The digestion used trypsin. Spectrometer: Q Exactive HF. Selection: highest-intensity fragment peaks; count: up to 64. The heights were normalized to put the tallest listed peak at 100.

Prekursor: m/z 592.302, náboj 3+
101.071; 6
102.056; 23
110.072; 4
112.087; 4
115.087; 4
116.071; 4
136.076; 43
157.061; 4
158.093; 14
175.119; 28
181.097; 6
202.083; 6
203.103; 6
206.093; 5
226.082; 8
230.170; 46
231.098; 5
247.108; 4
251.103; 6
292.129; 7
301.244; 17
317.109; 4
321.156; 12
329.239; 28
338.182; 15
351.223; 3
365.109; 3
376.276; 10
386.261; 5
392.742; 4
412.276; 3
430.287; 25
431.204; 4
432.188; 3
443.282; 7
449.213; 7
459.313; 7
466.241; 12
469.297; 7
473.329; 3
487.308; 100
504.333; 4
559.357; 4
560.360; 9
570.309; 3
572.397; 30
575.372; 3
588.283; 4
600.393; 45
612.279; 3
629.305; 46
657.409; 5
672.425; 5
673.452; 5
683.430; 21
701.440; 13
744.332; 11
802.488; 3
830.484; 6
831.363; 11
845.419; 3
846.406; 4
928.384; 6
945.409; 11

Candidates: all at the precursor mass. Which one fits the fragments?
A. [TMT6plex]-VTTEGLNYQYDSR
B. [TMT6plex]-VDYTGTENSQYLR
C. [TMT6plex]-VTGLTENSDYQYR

[TMT6plex]-VTGLTENSDYQYR, choice C.

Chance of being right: 0.99
What each peak is:
m/z 487.308: b3
m/z 230.170: cleaved tag
m/z 629.305: y4
m/z 600.393: b4
m/z 136.076: imm. Y
m/z 572.397: a4
m/z 175.119: y1
m/z 329.239: b1
m/z 430.287: b2
m/z 102.056: imm. E
m/z 683.430: b5-H2O
m/z 301.244: a1
m/z 338.182: y2
m/z 158.093: y1-NH3
m/z 701.440: b5
m/z 466.241: y3
m/z 321.156: y2-NH3
m/z 831.363: y6
m/z 744.332: y5
m/z 945.409: y7
m/z 469.297: b3-H2O
m/z 459.313: a3
m/z 292.129: int YQ
m/z 449.213: y3-NH3
m/z 928.384: y7-NH3
m/z 830.484: b6
m/z 203.103: int TE-CO
m/z 202.083: int NS
m/z 101.071: imm. Q
m/z 231.098: int TE
m/z 112.087: imm. R-NH3
m/z 317.109: int NSD
m/z 412.276: b2-H2O
m/z 612.279: y4-NH3
m/z 802.488: a6